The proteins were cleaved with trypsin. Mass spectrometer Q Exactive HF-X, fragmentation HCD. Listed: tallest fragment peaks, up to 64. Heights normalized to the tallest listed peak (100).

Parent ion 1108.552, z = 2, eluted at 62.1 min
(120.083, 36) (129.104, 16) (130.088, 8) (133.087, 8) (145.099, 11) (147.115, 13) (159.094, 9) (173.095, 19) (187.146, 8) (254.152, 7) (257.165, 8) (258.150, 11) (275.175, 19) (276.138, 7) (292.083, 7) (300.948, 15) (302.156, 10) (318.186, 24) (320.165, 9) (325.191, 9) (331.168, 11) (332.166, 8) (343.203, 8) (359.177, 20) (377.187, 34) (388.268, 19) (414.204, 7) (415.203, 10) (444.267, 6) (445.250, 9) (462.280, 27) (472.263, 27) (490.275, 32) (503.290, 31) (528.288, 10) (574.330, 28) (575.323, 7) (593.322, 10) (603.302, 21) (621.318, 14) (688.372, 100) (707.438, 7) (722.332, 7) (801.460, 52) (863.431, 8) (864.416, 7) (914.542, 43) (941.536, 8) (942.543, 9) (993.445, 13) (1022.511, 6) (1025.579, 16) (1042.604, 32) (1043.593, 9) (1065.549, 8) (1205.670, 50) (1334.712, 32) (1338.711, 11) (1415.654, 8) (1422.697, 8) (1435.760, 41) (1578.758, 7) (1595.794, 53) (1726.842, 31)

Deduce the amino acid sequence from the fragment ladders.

Precursor at m/z 1108.552 and 2+, hence neutral mass 2215.089 Da.

Take water plus a proton (19.018) as the start and read the y series from the C-terminus:
y1 147.115: +128.097 = K
y2 275.175: +128.060 = Q
y4 503.290: +228.115 = a gap that may be D + L/I, or E + V (this step gives no order)
y5 574.330: +71.040 = A
y6 688.372: +114.042 = N
y7 801.460: +113.088 = L/I
y8 914.542: +113.082 = L/I
y9 1042.604: +128.062 = Q
y10 1205.670: +163.066 = Y
y11 1334.712: +129.042 = E
y12 1435.760: +101.048 = T
y13 1595.794: +160.034 = C(+57.02)
y14 1726.842: +131.048 = M
From the last y ion to the intact peptide (MH+): 489.25 = an open gap

The b ladder begins at 1.007 (a proton) and is read from the N-terminus:
b2 173.095: +172.088 = a gap that may be A + T (this step gives no order)
b3 320.165: +147.070 = F
b4 377.187: +57.022 = G
b5 490.275: +113.088 = L/I
b6 621.318: +131.043 = M
b 1415.654: +794.336 = an open gap

These steps get as far as (172.088 Da)FGLMC(+57.02)TEYQLLNA(228.115 Da)QK, leaving the gaps open. Read L as L or I.

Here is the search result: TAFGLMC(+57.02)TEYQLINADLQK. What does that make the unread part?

172.088: TA, 172.085 by calculation
228.115: DL, 228.111 by calculation
Total: 2215.065 Da calculated, 2215.089 Da from the precursor.

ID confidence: very strong
Marked peaks: 120.083 = imm F | 129.104 = y1-H2O | 130.088 = y1-NH3 | 145.099 = a2 | 147.115 = y1 | 173.095 = b2 | 257.165 = y2-H2O | 258.150 = y2-NH3 | 275.175 = y2 | 276.138 = int(AFG) | 292.083 = int(MC(+57.02)) | 302.156 = b3-H2O | 318.186 = int(FGL) | 320.165 = b3 | 359.177 = b4-H2O | 377.187 = b4 | 414.204 = int(INAD) | 462.280 = a5 | 472.263 = b5-H2O | 490.275 = b5 | 503.290 = y4 | 574.330 = y5 | 593.322 = a6 | 603.302 = b6-H2O | 621.318 = b6 | 688.372 = y6 | 801.460 = y7 | 914.542 = y8 | 1022.511 = y17++ | 1025.579 = y9-NH3 | 1042.604 = y9 | 1205.670 = y10 | 1334.712 = y11 | 1415.654 = b12 | 1435.760 = y12 | 1578.758 = y13-NH3 | 1595.794 = y13 | 1726.842 = y14